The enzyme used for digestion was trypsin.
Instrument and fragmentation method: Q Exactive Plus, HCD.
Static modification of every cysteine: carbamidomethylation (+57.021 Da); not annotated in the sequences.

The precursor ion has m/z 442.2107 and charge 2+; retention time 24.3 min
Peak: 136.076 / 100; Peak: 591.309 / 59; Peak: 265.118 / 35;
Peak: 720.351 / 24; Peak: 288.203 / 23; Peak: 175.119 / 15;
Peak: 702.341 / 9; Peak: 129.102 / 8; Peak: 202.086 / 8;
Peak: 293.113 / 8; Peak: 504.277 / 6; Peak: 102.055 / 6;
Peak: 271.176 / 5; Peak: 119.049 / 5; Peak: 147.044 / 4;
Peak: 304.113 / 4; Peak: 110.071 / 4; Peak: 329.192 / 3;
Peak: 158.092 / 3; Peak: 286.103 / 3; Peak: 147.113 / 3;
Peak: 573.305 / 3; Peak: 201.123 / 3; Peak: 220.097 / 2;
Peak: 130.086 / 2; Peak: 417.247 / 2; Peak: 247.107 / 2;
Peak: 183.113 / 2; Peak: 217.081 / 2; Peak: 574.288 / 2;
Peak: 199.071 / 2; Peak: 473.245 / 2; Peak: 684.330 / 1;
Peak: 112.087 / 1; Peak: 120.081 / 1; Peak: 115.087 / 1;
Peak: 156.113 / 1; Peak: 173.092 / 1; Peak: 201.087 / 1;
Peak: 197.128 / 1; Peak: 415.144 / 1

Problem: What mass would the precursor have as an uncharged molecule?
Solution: Computed: 882.407 Da. Method: (m/z − 1.00728) × 2.

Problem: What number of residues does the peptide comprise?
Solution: It contains 7 residues.

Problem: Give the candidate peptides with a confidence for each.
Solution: YESSEIR
Estimated confidence: 0.99

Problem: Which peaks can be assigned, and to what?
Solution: {"y1": 175.12, "y2": 288.20, "y3": 417.25, "y4": 504.28, "y5": 591.31, "y6": 720.35, "b2": 293.11, "y1-NH3": 158.09, "y2-NH3": 271.18, "y5-NH3": 574.29, "y6-H2O": 702.34, "a2": 265.12, "internal ES-H2O": 199.07, "internal ES": 217.08, "internal ESS-H2O": 286.10, "internal ESS": 304.11, "immonium E": 102.06, "immonium R-NH3": 112.09, "immonium Y": 136.08}

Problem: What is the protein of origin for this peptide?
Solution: Protein disulfide isomerase CRELD2 (CRELD2, Q6UXH1), residues 68 to 74.

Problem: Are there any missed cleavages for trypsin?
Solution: No site was missed.